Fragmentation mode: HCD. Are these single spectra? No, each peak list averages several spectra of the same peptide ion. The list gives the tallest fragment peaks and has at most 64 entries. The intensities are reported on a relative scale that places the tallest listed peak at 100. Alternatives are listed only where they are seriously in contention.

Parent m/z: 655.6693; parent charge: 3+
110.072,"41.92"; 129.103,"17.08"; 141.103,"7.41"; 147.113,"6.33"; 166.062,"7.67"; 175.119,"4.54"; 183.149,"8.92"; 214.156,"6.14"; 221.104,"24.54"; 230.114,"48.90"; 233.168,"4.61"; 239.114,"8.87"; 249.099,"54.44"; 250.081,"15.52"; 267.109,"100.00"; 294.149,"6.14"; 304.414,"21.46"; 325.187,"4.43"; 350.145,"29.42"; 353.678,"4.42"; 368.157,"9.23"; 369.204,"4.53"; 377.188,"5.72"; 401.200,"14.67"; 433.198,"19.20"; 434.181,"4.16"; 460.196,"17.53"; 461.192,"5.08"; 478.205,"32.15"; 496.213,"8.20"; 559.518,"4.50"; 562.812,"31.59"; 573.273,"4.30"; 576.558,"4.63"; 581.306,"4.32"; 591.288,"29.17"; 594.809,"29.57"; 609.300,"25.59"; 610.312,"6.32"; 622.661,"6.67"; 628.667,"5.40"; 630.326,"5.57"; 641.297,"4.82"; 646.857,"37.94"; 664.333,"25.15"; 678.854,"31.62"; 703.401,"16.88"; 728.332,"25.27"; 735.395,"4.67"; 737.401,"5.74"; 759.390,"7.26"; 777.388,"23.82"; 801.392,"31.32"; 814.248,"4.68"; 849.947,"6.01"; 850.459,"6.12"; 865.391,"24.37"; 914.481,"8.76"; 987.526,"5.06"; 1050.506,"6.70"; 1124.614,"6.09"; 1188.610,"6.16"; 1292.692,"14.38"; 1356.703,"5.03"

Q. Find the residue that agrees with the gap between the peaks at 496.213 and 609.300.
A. The observed gap, 113.087, agrees with the residue mass of leucine or isoleucine (L/I), 113.084.

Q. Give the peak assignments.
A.
mz,ion
147.113,y1+ +K
294.149,y2+ +M(ox)
641.297,y5+ +TVM(ox)
728.332,y6+ +S
865.391,y7+ +H
433.198,y7++
1188.610,y10+ +PLL
594.809,y10++
630.326,y11++ +A
1356.703,y12+ +P
678.854,y12++
735.395,y13++ +L
849.947,y15++ +TQ
267.109,b2+ +EH
368.157,b3+ +T
496.213,b4+ +Q
609.300,b5+ +L
353.678,b6++ +P
777.388,b7+ +A
987.526,b9+ +PL
129.103,y1-H2O+
377.188,y3-CH4SO+
664.333,y6-CH4SO+
801.392,y7-CH4SO+
401.200,y7-CH4SO++
914.481,y8-CH4SO+
1124.614,y10-CH4SO+
562.812,y10-CH4SO++
1292.692,y12-CH4SO+
646.857,y12-CH4SO++
703.401,y13-CH4SO++
249.099,b2-H2O+
350.145,b3-H2O+
478.205,b4-H2O+
591.288,b5-H2O+
239.114,a2+
581.306,a5+
230.114,internal TQ
110.072,imm(H)
610.312,b5+ isotope
850.459,y15++ isotope

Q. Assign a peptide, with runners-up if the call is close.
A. EHTQLPAPLLHSTVM(ox)M(ox)K [secure, 99%]

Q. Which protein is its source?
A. Intermembrane phospholipid transport system ATP-binding protein MlaF (mlaF, P63386), residues 112 to 128.

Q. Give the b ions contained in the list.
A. b2, b3, b4, b5, b6, b7 and b9.

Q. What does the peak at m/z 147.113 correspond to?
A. m/z 147.113 is due to y1+, that is, the last residue (K), charge 1+.